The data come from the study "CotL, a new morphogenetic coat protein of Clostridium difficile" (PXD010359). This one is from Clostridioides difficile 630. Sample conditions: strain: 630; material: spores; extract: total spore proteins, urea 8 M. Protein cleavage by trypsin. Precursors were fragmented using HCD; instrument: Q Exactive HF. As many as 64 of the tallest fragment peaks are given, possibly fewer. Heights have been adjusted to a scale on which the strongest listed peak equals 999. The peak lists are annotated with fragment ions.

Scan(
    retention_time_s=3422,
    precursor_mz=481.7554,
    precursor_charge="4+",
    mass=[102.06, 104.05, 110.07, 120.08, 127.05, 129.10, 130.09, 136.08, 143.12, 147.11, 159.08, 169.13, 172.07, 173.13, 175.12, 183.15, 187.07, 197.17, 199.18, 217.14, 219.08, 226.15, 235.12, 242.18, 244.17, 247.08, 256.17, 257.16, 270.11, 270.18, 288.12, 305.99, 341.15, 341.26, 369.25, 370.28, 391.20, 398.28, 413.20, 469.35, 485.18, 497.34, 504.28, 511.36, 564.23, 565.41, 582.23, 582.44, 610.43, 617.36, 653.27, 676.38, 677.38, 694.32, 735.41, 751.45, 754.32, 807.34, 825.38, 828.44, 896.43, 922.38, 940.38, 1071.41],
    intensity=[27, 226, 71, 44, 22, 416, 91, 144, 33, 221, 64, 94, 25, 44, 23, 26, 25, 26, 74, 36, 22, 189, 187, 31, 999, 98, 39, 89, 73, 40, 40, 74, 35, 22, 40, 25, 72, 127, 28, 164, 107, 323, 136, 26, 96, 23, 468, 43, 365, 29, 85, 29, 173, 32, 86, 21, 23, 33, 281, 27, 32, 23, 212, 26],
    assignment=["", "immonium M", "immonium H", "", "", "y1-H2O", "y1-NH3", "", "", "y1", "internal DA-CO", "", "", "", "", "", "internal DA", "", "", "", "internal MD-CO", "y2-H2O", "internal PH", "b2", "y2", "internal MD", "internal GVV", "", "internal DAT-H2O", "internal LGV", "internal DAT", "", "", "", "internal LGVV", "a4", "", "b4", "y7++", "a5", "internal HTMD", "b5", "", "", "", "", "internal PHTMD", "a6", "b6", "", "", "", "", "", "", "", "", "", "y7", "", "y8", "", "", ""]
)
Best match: KLGVVLMDATAPHTMDPK (90%)
Molecular formula: C84H142N22O25S2
Matched intensity: 71%
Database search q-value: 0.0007
From protein: ATP/GTP-binding protein (CD630_32980, Q180E2)
Protein positions: 81-98
Organism: Clostridioides difficile
Measured neutral mass: 1922.992 Da
Order not fixed by the main ion series: K1-L2, G3-V4, M7-T10, P12-D16